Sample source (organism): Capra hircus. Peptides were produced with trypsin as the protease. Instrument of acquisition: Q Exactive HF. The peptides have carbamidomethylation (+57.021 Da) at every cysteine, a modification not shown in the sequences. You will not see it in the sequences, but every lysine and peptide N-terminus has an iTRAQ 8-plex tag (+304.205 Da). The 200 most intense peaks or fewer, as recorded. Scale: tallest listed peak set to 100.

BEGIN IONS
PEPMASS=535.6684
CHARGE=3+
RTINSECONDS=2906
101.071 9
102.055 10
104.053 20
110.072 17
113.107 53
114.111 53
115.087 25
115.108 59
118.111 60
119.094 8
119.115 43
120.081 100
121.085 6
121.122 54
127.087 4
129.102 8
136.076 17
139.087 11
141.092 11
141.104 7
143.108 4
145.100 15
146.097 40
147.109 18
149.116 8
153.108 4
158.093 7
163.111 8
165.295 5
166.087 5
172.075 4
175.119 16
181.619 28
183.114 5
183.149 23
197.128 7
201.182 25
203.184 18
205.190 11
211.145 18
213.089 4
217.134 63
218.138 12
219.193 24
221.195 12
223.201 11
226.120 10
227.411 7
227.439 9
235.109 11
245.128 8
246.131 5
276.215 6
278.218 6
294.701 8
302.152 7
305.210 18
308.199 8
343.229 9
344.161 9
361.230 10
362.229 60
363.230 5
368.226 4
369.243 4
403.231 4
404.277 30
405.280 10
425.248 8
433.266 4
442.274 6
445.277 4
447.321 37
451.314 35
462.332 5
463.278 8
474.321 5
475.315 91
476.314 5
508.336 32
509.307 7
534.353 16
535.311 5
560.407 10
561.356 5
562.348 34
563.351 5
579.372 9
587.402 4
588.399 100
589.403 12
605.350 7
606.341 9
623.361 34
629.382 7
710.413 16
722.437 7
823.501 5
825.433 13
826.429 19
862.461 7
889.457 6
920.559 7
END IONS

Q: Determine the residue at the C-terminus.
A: The residue is lysine (K).

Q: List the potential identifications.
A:
1. GILPPLMQK (confident, 99%)

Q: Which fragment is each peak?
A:
Imm-Q 101.071
Imm-M 104.053
reporter 113.107
reporter 114.111
reporter 115.108
reporter 118.111
reporter 119.115
reporter 121.122
intact tag 305.210
b1 362.229
b1 iso1 363.230
a2 447.321
y1 451.314
b2 475.315
b2 iso1 476.314
y6++ 509.307
a3 560.407
y2-NH3 562.348
y2-NH3 iso1 563.351
y2 579.372
b3 588.399
b3 iso1 589.403
y3 710.413
y4 823.501
y5 920.559

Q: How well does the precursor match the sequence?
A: Against the calculated m/z of 535.6721, the error is -6.9 ppm.